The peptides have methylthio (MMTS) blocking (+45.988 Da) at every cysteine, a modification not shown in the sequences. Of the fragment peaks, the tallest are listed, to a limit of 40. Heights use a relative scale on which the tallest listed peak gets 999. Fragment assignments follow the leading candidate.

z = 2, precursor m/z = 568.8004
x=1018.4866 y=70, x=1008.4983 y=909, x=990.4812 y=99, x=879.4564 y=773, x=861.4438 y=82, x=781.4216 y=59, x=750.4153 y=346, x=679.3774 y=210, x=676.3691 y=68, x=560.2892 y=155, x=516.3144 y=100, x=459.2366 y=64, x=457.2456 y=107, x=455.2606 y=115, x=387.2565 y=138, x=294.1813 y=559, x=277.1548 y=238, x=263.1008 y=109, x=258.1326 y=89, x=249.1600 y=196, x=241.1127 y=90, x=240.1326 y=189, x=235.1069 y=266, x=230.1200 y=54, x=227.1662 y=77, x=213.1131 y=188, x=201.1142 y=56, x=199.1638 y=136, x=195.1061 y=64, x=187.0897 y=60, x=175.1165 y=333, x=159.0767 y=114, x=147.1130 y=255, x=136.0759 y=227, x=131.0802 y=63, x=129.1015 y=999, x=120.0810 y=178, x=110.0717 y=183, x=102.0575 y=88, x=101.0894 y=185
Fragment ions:
imm Y 136.08
y1 175.12
int. AY 235.11
b2-H2O 240.13
y4 516.31
prec-NH3++ 560.29
y5 679.38
y6 750.42
y7-H2O 861.44
y7 879.46
y8-H2O 990.48
y8 1008.50
Suggested sequence: KEEAYELVR
Confidence: 99%
Calculated mass: 1135.5873 Da
Intensity explained: 45%
Residues the ladder does not order: E6-V8

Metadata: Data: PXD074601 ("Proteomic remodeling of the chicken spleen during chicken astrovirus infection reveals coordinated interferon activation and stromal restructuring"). Sample: Gallus gallus. Sample details: strain: specific-pathogen-free White Leghorn; material: spleen; time: 4 days post-infection. Digestion protease: trypsin. These spectra were measured on Q Exactive.